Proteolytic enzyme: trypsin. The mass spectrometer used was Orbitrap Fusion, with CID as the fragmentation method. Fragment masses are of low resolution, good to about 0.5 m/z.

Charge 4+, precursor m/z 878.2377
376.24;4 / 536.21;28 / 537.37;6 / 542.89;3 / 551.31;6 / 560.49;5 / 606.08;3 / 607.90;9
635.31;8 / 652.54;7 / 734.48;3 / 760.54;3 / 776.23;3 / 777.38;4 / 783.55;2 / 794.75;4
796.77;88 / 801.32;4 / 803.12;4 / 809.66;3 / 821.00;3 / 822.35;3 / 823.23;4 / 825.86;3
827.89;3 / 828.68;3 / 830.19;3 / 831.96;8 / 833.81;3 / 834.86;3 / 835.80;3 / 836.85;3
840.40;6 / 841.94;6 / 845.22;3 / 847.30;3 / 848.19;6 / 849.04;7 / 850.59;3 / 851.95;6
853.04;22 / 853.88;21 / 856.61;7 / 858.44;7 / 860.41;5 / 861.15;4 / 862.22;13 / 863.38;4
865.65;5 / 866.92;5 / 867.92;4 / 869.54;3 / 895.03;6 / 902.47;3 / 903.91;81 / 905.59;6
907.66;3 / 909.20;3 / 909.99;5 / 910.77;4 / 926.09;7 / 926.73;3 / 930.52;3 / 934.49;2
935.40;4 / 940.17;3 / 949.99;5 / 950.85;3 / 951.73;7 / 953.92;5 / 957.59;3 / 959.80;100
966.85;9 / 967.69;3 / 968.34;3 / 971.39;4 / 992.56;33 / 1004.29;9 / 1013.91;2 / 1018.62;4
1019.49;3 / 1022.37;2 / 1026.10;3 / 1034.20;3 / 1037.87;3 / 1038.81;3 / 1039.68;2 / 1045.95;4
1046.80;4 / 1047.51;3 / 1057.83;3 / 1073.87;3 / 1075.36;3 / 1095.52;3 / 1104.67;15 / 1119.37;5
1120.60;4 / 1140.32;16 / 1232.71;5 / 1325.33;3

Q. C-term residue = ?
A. K = lysine.

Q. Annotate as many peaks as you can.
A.
376.24  y1 +K[TMT6plex]
536.21  y2 +C[Carbamidomethyl]
635.31  y3 +V
734.48  y4 +V
862.22  y5 +Q
796.77  y11++
853.04  y12++ +L
966.85  y14++ +NL
1232.71  b9
903.91  b14++
959.80  b15++ +L
992.56  b24+++
537.37  y2 13C
863.38  y5 13C

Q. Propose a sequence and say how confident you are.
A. [TMT6plex]-FLDGNELTLADC[Carbamidomethyl]NLLPK[Acetyl]LHIVQVVC[Carbamidomethyl]K[TMT6plex] (prob. 99%)

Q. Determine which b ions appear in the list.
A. b9, b14, b15 and b24.